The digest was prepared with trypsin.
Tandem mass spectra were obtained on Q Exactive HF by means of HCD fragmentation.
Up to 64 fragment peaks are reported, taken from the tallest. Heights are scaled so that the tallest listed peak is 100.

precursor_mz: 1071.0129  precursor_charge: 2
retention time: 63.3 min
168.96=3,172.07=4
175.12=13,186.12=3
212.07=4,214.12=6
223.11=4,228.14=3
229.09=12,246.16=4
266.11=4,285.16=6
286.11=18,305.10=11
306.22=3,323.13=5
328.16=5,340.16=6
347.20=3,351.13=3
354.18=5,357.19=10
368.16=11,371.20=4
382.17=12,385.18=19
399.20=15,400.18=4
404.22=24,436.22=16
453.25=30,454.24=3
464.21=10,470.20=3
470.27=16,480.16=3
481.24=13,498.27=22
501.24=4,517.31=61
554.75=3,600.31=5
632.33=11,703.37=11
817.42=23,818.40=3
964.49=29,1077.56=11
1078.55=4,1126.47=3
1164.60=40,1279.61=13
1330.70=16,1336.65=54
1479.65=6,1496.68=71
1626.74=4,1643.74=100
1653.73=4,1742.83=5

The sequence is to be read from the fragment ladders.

The precursor ion at m/z 1071.0129 carries charge 2+, so its neutral mass is 2140.011 Da.

y series, read from the C-terminus, starting from water plus a proton (19.018):
y1 175.12: +156.10 = R
y2 246.16: +71.04 = A
y3 347.20: +101.04 = T
y4 404.22: +57.02 = G
y5 517.31: +113.09 = L/I
y6 632.33: +115.02 = D
y7 703.37: +71.04 = A
y8 817.42: +114.05 = N
y9 964.49: +147.07 = F
y10 1077.56: +113.07 = L/I
y11 1164.60: +87.04 = S
y12 1279.61: +115.01 = D
y13 1336.65: +57.04 = G
y14 1496.68: +160.03 = C(+57.02)
y15 1643.74: +147.06 = F
From the last y ion up to MH+: 497.28 = a gap that this step does not resolve

b ions: N-terminus first, starting mass one proton (1.007):
b(n) 285.16: +284.15 = a mass that would fit Q + R
b(n) 399.20: +114.04 = N
b(n) 498.27: +99.07 = V

These steps get as far as [284.15 Da]NVFC[Carbamidomethyl]GDSLFNADLGTAR, leaving the gaps open. Mass does not tell L from I, so L stands for either.

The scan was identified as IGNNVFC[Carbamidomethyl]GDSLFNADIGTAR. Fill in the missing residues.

The gap of 284.15 is IGN, calculated 284.148.
Calculated mass 2140.001 Da; observed 2140.011 Da.

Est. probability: 99%
Peak assignments: 172.07: int(GN) | 175.12: y_1 | 186.12: int(NV-CO) | 214.12: int(NV) | 229.09: int(NN) | 246.16: y_2 | 285.16: b_3 | 286.11: int(GNN) | 328.16: int(NNV) | 347.20: y_3 | 382.17: b_4-NH3 | 385.18: int(GNNV) | 399.20: b_4 | 404.22: y_4 | 470.27: a_5 | 480.16: int(FC[Carbamidomethyl]GD) | 481.24: b_5-NH3 | 498.27: b_5 | 517.31: y_5 | 632.33: y_6 | 703.37: y_7 | 817.42: y_8 | 964.49: y_9 | 1077.56: y_10 | 1164.60: y_11 | 1279.61: y_12 | 1336.65: y_13 | 1479.65: y_14-NH3 | 1496.68: y_14 | 1626.74: y_15-NH3 | 1643.74: y_15 | 1742.83: y_16